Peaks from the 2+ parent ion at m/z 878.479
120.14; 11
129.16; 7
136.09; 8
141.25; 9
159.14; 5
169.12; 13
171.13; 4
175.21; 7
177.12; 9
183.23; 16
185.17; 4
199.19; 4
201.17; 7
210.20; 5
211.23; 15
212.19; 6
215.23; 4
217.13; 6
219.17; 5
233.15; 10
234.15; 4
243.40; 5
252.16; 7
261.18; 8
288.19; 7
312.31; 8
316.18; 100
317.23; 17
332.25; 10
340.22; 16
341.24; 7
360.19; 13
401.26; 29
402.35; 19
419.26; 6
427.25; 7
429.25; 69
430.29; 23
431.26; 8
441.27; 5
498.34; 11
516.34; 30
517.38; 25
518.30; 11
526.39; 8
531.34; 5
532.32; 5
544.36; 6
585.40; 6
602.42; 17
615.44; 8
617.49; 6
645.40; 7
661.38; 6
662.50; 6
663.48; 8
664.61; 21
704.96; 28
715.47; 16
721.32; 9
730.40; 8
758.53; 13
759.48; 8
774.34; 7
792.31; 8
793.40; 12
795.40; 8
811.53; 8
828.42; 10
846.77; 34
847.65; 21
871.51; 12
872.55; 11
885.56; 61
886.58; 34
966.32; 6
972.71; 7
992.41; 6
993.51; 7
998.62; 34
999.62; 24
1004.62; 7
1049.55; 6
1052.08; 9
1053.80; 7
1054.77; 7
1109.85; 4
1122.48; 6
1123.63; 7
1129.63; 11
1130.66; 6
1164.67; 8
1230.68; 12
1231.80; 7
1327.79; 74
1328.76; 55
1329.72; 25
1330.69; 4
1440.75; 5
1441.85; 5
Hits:
1. PAM[+15.9949]LPTMIGLLAEAGVR: 98%
Modified residues: oxidation on M3
Elemental formula: C77H134N20O22S2
Explained intensity: 53%
Protein: D-3-phosphoglycerate dehydrogenase (PHGDH, O43175)
Residues: 475-491
Protein's organism: Homo sapiens
Precursor neutral mass: 1754.943 Da
Stretches of unproven order: P1-A2, E13-V16
Fragment matches:
175.21 y1
531.34 y5
602.42 y6
715.47 y7
828.42 y8
885.56 y9
998.62 y10
1129.63 y11
1230.68 y12
1327.79 y13
664.61 y13^2
169.12 b2
316.18 b3
429.25 b4
526.39 b5
758.53 b7
871.51 b8
585.40 y6-NH3
811.53 y8-NH3
141.25 a2
288.19 a3
401.26 a4
498.34 a5
730.40 a7
430.29 b4+i
759.48 b7+i
886.58 y9+i
999.62 y10+i
1130.66 y11+i
1231.80 y12+i
1328.76 y13+i

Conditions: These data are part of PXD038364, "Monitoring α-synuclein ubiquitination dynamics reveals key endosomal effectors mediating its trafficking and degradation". Material from Homo sapiens was analysed. The enzyme used for digestion was trypsin. Expect fragment mass errors of up to 0.5 m/z.